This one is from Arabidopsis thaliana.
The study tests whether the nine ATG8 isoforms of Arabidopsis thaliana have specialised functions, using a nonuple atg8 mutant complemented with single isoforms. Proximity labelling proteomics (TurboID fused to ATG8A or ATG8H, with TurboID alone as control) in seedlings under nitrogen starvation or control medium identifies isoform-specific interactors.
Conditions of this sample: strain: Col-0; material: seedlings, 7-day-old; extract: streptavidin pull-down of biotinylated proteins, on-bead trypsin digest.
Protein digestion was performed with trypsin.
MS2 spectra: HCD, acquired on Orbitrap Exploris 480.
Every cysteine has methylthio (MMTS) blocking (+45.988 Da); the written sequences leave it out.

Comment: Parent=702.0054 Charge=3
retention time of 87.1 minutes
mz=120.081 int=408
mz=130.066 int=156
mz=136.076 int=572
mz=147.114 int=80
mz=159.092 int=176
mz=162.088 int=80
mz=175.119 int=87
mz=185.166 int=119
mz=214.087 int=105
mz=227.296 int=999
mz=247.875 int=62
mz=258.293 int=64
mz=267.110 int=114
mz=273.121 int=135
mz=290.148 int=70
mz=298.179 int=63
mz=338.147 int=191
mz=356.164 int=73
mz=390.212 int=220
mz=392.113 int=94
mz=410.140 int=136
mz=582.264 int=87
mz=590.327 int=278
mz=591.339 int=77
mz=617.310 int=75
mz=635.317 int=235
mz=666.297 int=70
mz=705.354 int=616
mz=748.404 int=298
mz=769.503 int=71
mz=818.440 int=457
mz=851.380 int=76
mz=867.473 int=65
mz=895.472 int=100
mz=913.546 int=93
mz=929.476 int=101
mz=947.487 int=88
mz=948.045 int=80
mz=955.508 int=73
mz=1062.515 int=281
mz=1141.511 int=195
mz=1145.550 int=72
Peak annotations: 175.119 y1 +R | 390.212 y4 +GSA | 590.327 y6 +SI | 705.354 y7 +D | 818.440 y8 +I | 947.487 y9 +E | 1062.515 y10 +D | 267.110 b2 +EH | 338.147 b3 +A | 635.317 b6 +PSI | 748.404 b7 +I | 895.472 b8 +F | 929.476 y9-H2O | 1145.550 y11-CH4SO | 617.310 b6-H2O | 867.473 a8 | 298.179 internal-PSI | 392.113 internal-M[+15.9949]DE | 410.140 internal-FM[+15.9949]D | 120.081 Imm-F
Shortlist:
#1 EHAPSIIFM[+15.9949]DEIDSIGSAR: 99%
Modifications: oxidation on M9
Molecular formula: C90H142N24O32S
Monoisotopic mass: 2102.9943 Da
Matched intensity: 53%
Backbone bonds with an ion: 12 of 18
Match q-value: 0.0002
Neutral mass: 2102.994 Da
Residues whose order the peaks leave open: E1-H2, P4-I6, S14-I15, G16-A18